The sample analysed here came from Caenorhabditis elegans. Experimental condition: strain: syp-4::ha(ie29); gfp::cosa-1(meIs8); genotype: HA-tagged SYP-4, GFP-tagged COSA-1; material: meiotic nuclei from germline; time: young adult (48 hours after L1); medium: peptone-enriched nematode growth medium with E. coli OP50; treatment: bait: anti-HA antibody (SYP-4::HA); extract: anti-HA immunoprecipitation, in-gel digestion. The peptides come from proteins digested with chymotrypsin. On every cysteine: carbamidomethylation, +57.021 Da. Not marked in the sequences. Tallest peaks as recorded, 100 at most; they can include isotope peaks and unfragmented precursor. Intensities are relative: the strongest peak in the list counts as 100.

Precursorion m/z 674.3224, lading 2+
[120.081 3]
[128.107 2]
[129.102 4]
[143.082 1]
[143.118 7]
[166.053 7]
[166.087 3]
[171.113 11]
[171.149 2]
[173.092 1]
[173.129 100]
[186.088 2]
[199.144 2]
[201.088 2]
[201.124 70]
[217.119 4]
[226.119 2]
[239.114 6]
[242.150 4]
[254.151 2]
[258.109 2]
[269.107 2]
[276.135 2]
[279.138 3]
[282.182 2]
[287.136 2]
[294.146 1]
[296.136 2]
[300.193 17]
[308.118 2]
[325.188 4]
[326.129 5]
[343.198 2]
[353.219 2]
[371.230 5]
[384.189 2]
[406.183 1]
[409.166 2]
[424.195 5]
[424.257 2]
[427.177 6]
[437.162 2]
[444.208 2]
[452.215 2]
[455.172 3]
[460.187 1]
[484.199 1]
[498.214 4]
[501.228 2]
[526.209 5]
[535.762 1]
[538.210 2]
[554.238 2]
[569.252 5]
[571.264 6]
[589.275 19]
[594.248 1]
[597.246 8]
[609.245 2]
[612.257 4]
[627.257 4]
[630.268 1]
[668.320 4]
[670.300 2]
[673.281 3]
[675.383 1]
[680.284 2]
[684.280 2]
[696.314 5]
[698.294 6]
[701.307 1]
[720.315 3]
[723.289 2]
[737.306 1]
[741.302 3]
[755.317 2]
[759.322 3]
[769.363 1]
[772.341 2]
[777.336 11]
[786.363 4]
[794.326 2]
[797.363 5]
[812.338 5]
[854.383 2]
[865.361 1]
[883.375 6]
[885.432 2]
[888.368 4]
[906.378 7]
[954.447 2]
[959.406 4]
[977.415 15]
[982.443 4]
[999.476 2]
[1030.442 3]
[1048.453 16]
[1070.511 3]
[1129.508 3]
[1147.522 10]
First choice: TVVAAEGMHTGQF
Probability: 0.99
Calculated monoisotopic mass: 1346.6289 Da | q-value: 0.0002 | Protein match: Large ribosomal subunit protein uL2 (rpl-8, Q9XVF7) | Species: Caenorhabditis elegans | Neutral mass: 1346.630 Da | Peptide ends: one end was not made by the enzyme
Marked peaks: y1 166.087, y2 294.146, y4 452.215, y5 589.275, y6 720.315, y7 777.336, y8 906.378, y9 977.415, y10 1048.453, y11 1147.522, b2 201.124, b3 300.193, b4 371.230, y2-H2O 276.135, y5-H2O 571.264, y7-H2O 759.322, y8-H2O 888.368, y9-H2O 959.406, y10-H2O 1030.442, y11-H2O 1129.508, b3-H2O 282.182, b4-H2O 353.219, b5-H2O 424.257, a2 173.129, internal AA 143.082, internal VA-CO 143.118, internal VA 171.113, internal VV-CO 171.149, internal AE-CO 173.092, internal GQ 186.088, internal VV 199.144, internal AE 201.088, internal HT 239.114, internal VAA 242.150, internal AEG 258.109, internal MH 269.107, internal TGQ 287.136, internal HTG 296.136, internal GMH 326.129, internal HTGQ 424.195, internal GMHT 427.177, internal EGMH 455.172, imm F 120.081